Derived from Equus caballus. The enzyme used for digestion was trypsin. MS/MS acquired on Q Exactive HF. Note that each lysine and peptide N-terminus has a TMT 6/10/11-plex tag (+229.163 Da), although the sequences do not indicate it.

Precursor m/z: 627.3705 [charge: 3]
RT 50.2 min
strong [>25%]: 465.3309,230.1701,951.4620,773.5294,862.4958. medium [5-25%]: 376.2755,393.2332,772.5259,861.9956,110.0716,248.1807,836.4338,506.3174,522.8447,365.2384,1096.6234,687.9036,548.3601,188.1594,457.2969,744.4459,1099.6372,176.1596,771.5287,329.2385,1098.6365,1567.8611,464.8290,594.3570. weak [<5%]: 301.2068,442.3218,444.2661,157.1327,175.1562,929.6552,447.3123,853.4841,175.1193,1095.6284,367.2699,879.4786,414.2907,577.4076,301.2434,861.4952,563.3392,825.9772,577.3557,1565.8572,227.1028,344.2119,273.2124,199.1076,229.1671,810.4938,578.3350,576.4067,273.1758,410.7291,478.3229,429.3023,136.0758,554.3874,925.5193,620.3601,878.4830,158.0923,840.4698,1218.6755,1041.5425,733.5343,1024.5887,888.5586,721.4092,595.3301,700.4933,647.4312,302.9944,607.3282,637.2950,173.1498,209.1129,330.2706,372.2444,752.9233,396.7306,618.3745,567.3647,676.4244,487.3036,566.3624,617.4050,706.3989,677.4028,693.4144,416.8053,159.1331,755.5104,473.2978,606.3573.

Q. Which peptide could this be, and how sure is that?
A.
#1 YLGGTDDPVKK | 0.99

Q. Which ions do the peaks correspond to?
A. 465.33 y4^2 | 230.17 cleaved tag | 951.46 b7 | 376.28 y1 | 393.23 b1 | 836.43 b6 | 506.32 b2 | 522.84 y5^2 | 365.24 a1 | 687.90 y9^2 | 744.45 y10^2 | 929.66 y4 | 367.27 y2^2 | 563.34 b3 | 478.32 a2 | 136.08 imm(Y) | 554.39 internal PVK | 620.36 b4 | 733.53 y2 | 721.41 b5 | 752.92 b10^2 | 693.41 a5 | 416.81 y3^2